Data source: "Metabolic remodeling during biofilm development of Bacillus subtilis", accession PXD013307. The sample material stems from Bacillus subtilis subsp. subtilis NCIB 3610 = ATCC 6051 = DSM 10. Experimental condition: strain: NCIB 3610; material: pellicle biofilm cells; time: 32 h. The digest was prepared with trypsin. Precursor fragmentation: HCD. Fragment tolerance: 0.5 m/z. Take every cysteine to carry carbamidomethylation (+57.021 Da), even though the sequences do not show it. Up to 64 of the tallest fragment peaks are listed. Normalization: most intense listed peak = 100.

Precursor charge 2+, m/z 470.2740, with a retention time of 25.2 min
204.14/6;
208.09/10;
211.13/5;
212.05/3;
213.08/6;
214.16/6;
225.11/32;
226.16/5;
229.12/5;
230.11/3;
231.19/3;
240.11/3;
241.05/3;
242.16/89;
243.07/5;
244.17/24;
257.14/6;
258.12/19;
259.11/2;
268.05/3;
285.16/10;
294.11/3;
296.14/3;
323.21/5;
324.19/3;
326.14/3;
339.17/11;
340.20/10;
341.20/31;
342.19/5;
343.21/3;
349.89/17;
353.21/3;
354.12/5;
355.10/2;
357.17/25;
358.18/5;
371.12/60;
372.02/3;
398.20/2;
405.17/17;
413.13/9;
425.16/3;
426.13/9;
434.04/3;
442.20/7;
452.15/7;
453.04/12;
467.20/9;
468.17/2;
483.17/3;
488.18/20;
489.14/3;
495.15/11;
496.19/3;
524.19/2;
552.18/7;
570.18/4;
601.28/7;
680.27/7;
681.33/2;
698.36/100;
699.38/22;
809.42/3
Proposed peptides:
1) IQPIFHGK - 0.99
Calculated mass: 938.5338 Da; Precursor mass error: -0.4 ppm; Bond coverage: 5 of 7; Species: Bacillus subtilis; Precursor neutral mass: 938.533 Da
Explained peaks:
698.36,y6
242.16,b2
225.11,b2-NH3
341.20,y3
699.38,y6 M+1
488.18,y4
349.89,y6^2+
339.17,b3
601.28,y5
214.16,a2
204.14,y2
489.14,y4 M+1
809.42,y7-NH3